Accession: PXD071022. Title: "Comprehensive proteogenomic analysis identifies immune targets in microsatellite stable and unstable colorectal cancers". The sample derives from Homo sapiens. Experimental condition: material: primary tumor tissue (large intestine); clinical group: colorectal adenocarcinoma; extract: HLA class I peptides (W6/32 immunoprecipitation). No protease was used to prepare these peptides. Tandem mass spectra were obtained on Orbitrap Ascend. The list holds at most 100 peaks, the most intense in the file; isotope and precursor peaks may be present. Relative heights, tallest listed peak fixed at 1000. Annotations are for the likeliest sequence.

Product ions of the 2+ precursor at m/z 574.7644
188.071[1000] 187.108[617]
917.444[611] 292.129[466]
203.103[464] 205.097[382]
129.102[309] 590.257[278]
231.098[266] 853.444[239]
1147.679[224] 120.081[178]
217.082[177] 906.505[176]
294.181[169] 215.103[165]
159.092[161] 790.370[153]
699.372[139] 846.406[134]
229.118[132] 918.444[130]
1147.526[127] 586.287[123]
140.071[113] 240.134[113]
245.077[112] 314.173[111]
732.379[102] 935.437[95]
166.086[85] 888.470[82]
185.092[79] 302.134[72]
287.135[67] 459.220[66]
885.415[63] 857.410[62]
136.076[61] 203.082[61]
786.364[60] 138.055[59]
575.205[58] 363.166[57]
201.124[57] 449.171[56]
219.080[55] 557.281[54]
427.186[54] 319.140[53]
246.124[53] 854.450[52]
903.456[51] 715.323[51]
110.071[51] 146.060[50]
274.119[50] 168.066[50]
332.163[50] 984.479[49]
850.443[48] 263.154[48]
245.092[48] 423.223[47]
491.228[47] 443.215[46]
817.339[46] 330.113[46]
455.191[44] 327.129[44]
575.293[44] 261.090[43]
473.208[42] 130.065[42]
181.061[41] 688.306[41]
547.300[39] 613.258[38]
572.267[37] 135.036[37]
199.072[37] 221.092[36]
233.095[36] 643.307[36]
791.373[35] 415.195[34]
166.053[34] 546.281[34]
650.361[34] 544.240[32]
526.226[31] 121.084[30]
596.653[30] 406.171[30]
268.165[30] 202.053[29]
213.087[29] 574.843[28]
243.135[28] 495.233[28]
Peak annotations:
ion	m/z
imm W	159.092
a2	187.108
y1	205.097
b2	215.103
y2-H2O	274.119
internal GAAS	287.135
y2	292.129
b3	314.173
y3	363.166
b4	443.215
y5-H2O	473.208
y5	491.228
y7-H2O	688.306
b7	715.323
b8	786.364
y8-H2O	817.339
b9	857.410
Top candidate: DVVESQGAASW
Confidence: 99%
Alternative assignments: none
Modifications: none | Elemental formula: C49H73N13O19 | Calculated monoisotopic mass: 1147.5146 Da | Matched intensity: 23% | Backbone bonds with an ion: 8 of 10 | Taxon: Homo sapiens | Residues the ladder does not order: D1-V2, S5-Q6